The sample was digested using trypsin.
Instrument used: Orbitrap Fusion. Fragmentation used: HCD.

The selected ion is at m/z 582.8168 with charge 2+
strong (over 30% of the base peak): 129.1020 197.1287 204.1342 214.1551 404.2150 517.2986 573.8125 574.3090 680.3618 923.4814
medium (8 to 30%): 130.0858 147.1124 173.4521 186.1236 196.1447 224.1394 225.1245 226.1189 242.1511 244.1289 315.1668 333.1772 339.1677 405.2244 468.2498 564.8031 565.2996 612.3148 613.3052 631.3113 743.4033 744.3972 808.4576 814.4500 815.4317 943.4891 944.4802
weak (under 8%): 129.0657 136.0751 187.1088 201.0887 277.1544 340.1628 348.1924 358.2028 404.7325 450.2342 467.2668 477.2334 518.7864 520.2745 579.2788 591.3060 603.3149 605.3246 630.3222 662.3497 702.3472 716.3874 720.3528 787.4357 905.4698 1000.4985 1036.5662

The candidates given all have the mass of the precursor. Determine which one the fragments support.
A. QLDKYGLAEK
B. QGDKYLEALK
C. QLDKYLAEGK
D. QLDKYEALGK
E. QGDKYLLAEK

Option C, QLDKYLAEGK. Matched b and y ions: 9 for A, 3 for B, 12 for C, 10 for D and 3 for E.

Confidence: 99%
Fragment matches: 204.1342 y(2) | 574.3090 prec-NH3++ | 129.1020 y(1)-H2O | 573.8125 prec-H2O++ | 404.2150 y(4) | 680.3618 y(6) | 923.4814 y(8) | 214.1551 a(2) | 517.2986 y(5) | 315.1668 y(3)-H2O | 147.1124 y(1) | 631.3113 b(5)-NH3 | 333.1772 y(3) | 186.1236 y(2)-H2O | 130.0858 y(1)-NH3 | 244.1289 internal DK | 339.1677 b(3)-H2O | 808.4576 y(7) | 744.3972 b(6)-NH3 | 224.1394 b(2)-H2O | 943.4891 b(8)-H2O | 944.4802 b(8)-NH3 | 815.4317 b(7)-NH3 | 814.4500 b(7)-H2O | 743.4033 b(6)-H2O | 225.1245 b(2)-NH3 | 242.1511 b(2) | 468.2498 b(4)-NH3 | 404.7325 y(7)++ | 136.0751 immonium Y | 467.2668 b(4)-H2O | 187.1088 y(2)-NH3 | 630.3222 b(5)-H2O | 1036.5662 y(9) | 277.1544 internal YL | 518.7864 y(9)++ | 477.2334 internal YLAE | 348.1924 internal YLA | 520.2745 internal LDKY | 662.3497 y(6)-H2O | 905.4698 y(8)-H2O | 201.0887 internal AE